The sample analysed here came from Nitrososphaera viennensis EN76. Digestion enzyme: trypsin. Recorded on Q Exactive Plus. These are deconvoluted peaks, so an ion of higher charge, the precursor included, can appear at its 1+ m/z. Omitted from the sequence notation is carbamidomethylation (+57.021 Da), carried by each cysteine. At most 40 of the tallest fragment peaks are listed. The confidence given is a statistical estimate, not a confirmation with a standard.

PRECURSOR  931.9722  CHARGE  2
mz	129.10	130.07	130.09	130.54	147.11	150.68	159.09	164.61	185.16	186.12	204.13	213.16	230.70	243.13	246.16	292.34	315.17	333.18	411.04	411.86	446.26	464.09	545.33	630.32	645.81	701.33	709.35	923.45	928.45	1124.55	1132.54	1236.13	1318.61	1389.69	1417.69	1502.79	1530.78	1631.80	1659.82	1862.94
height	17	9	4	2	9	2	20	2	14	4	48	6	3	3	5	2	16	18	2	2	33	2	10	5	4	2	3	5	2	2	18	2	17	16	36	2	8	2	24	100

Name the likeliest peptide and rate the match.
GLTSDRPSNFGWVLEGK
Probability: 99%
Alternatives: nothing close

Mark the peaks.
- 129.10: y1-H2O
- 130.09: y1-NH3
- 147.11: y1
- 159.09: immonium W
- 185.16: internal-VL-CO
- 186.12: y2-H2O
- 204.13: y2
- 213.16: internal-VL
- 243.13: internal-LE
- 315.17: y3-H2O
- 333.18: y3
- 446.26: y4
- 545.33: y5
- 630.32: b6
- 709.35: b13++
- 923.45: parent-NH3++
- 928.45: b9
- 1132.54: b11
- 1318.61: b12
- 1389.69: a13
- 1417.69: b13
- 1530.78: b14
- 1659.82: b15
- 1862.94: parent

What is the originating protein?
Dual specificity protein phosphatase (dusP, A0A060HNU4), residues 15 to 31.

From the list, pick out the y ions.
y1, y2, y3, y4 and y5.